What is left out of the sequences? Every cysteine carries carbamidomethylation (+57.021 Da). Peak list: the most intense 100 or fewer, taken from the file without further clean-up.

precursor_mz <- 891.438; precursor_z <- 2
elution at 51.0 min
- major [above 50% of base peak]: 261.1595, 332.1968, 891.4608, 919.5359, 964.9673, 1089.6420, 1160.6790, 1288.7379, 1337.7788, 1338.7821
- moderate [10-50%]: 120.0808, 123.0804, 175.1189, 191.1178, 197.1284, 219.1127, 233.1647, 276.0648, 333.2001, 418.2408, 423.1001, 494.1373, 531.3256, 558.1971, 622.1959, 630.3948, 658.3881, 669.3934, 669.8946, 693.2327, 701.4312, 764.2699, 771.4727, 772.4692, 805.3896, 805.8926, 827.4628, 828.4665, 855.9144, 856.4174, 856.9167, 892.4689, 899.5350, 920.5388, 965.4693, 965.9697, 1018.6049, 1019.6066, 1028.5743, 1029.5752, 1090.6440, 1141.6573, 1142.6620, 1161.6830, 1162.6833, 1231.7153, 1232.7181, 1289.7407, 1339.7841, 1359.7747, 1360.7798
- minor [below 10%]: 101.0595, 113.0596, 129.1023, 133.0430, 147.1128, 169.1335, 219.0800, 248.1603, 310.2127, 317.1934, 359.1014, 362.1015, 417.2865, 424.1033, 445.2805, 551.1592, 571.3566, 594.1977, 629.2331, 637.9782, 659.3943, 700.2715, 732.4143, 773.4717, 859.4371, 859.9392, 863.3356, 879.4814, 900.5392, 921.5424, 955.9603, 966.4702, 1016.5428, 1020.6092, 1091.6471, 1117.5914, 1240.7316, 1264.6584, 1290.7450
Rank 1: CDM(ox)AGAAAVFAAVITAAR
Confidence: near certain, 99%
Other candidates: none
Modifications: oxidation on M3 | Chemical formula: C75H124N22O24S2 | Bonds covered: 15 of 17 | Organism: Streptomyces albidoflavus | Order taken from the database: C1-D2
Assignments:
120.0808 immonium F
133.0430 a1
175.1189 y1
191.1178 internal FA-CO
219.0800 internal M(ox)A
219.1127 internal FA
276.0648 b2
317.1934 y3
359.1014 b3-CH4SO
418.2408 y4
423.1001 b3
424.1033 b3 isotope
494.1373 b4
531.3256 y5
551.1592 b5
558.1971 b6-CH4SO
594.1977 a6
622.1959 b6
629.2331 b7-CH4SO
630.3948 y6
693.2327 b7
700.2715 b8-CH4SO
701.4312 y7
764.2699 b8
772.4692 y8
773.4717 y8 isotope
859.4371 prec-CH4SO 2+
859.9392 prec-CH4SO 2+ isotope
863.3356 b9
919.5359 y9
920.5388 y9 isotope
921.5424 y9 2nd isotope
1018.6049 y10
1019.6066 y10 isotope
1020.6092 y10 2nd isotope
1089.6420 y11
1090.6440 y11 isotope
1091.6471 y11 2nd isotope
1160.6790 y12
1161.6830 y12 isotope
1162.6833 y12 2nd isotope
1231.7153 y13
1232.7181 y13 isotope
1288.7379 y14
1289.7407 y14 isotope
1290.7450 y14 2nd isotope
1359.7747 y15
1360.7798 y15 isotope

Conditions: Digestion of the proteins employed trypsin. Fragmentation by HCD; spectra measured on Orbitrap Exploris 480.